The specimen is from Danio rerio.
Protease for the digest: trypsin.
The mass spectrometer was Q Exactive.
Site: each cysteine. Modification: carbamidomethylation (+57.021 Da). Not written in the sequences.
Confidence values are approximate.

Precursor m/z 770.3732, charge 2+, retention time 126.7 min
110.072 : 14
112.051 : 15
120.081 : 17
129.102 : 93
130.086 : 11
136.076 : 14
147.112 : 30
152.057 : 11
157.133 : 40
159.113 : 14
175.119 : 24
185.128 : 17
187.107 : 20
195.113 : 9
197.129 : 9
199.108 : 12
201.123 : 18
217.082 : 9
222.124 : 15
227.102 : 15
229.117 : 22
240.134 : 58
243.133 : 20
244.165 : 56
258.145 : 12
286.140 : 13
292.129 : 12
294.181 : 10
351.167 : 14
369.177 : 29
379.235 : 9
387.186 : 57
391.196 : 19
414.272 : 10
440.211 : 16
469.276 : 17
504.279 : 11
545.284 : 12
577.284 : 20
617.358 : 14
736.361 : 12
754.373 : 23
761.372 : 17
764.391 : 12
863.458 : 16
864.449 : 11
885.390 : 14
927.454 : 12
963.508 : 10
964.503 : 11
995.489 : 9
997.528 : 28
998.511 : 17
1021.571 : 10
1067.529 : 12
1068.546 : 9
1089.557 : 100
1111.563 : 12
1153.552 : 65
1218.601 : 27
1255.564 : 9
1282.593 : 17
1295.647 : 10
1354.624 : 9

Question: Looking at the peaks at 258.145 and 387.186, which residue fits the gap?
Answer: The gap is 129.041, which matches glutamate (E), residue mass 129.043.

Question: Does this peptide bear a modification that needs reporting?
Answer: Yes. Modification entry: oxidation on M7.

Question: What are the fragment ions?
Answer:
175.119,y1 +R
391.196,y3 +SE
504.279,y4 +L
617.358,y5 +L
764.391,y6 +M[+15.9949]
927.454,y7 +Y
1153.552,y9 +PE
577.284,y9²⁺
1282.593,y10 +E
258.145,b2 +EK
387.186,b3 +E
863.458,y7-CH4SO
1089.557,y9-CH4SO
545.284,y9-CH4SO²⁺
1218.601,y10-CH4SO
240.134,b2-H2O
369.177,b3-H2O
761.372,prec-H2O²⁺
136.076,immonium Y

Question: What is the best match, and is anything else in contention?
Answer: EKEPEYM[+15.9949]LLSER
Certainty: near certain

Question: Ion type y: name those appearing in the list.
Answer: y1, y3, y4, y5, y6, y7, y9 and y10.

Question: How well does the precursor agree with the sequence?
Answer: The deviation from the calculated m/z of 770.3716 is +2.1 ppm.